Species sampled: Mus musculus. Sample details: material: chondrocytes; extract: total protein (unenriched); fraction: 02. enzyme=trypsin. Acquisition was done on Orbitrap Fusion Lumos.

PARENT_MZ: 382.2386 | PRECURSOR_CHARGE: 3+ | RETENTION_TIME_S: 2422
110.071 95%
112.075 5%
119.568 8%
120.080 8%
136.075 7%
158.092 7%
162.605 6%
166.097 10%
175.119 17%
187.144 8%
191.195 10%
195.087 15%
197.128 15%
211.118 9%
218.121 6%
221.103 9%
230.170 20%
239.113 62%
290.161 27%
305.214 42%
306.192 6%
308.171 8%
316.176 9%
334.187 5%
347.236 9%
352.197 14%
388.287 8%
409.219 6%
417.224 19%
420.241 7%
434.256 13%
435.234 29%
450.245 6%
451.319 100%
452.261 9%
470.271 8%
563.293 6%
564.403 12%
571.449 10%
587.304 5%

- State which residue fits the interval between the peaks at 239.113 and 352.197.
  The gap equals 113.084 and corresponds to leucine or isoleucine (L/I), which has a residue mass of 113.084.

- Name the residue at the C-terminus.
  K, lysine.

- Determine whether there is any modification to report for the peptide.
  Yes, the peptide carries a TMTpro tag on K7.

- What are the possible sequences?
  * HTLTQIK[TMTpro]	strong

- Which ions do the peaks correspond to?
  {"y1": 451.319, "y2": 564.403, "b2": 239.113, "b3": 352.197, "b2-H2O": 221.103, "b3-H2O": 334.187, "b4-H2O": 435.234, "b4-H2O^2": 218.121, "b5-H2O": 563.293, "a2": 211.118, "immonium H": 110.071, "whole tag": 305.214}

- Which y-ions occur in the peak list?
  y1 and y2.